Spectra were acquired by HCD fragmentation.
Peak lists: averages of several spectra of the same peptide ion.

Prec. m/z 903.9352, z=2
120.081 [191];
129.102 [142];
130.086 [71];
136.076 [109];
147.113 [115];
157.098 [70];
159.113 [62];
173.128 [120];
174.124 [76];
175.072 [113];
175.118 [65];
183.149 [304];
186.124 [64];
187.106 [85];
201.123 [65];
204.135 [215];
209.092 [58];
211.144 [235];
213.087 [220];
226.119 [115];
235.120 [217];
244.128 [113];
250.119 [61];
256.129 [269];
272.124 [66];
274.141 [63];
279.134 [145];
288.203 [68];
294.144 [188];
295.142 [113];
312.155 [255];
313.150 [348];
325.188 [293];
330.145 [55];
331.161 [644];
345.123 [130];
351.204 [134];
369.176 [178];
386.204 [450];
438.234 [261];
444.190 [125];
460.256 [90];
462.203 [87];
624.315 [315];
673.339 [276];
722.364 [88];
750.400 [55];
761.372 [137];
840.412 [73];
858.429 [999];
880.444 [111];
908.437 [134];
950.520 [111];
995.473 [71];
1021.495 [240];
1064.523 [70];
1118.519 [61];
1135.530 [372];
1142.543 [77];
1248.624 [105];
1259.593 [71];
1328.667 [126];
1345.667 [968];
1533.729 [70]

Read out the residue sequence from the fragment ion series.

Neutral mass 1805.856 Da (precursor m/z 903.9352, 2+).

y series | from C-terminus | start H2O + H+ (19.018):
y1 147.113: +128.095 = K
y2 204.135: +57.022 = G
y3 351.204: +147.069 = F
y4 438.234: +87.030 = S
y5 624.315: +186.081 = W
y6 761.372: +137.057 = H
y7 858.429: +97.057 = P
y8 1021.495: +163.066 = Y
y9 1135.530: +114.035 = N
y10 1248.624: +113.094 = L/I
y11 1345.667: +97.043 = P
y13 1533.729: +188.062 = a gap that fits G + M, or S + T (order open)
How far from the last y ion to MH+? 273.13 = an unassigned stretch

b series, N-terminal end first, starting from the mass of a proton (1.007):
b2 175.072: +174.065 = a gap that fits A + C, or S + S (order open)
b3 274.141: +99.069 = V
b4 331.161: +57.020 = G
b5 462.203: +131.042 = M

These steps get as far as {174.065}VGMPLNYPHWSFGK, leaving the gaps open. L stands for leucine or isoleucine, which have the same mass.

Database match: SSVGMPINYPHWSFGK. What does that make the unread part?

The gap of 174.065 is SS, calculated 174.064.
Whole peptide: calculated 1805.856 Da, measured 1805.856.

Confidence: very strong
Fragment annotation:
ion	m/z
y1	147.11
y2	204.14
y3	351.20
y4	438.23
y5	624.32
y6	761.37
y7	858.43
y8	1021.50
y9	1135.53
y10	1248.62
y11	1345.67
y11 2+	673.34
y13	1533.73
b2	175.07
b3	274.14
b4	331.16
b5	462.20
y1-H2O	129.10
y1-NH3	130.09
y2-H2O	186.12
y2-NH3	187.11
y7-H2O	840.41
y9-NH3	1118.52
b3-H2O	256.13
b4-H2O	313.15
b5-H2O	444.19
int(VG)	157.10
int(PI-CO)	183.15
int(PI)	211.14
int(SVG-H2O)	226.12
int(PH)	235.12
int(SVG)	244.13
int(PIN)	325.19
int(PINYPH)	722.36
imm(F)	120.08
imm(Y)	136.08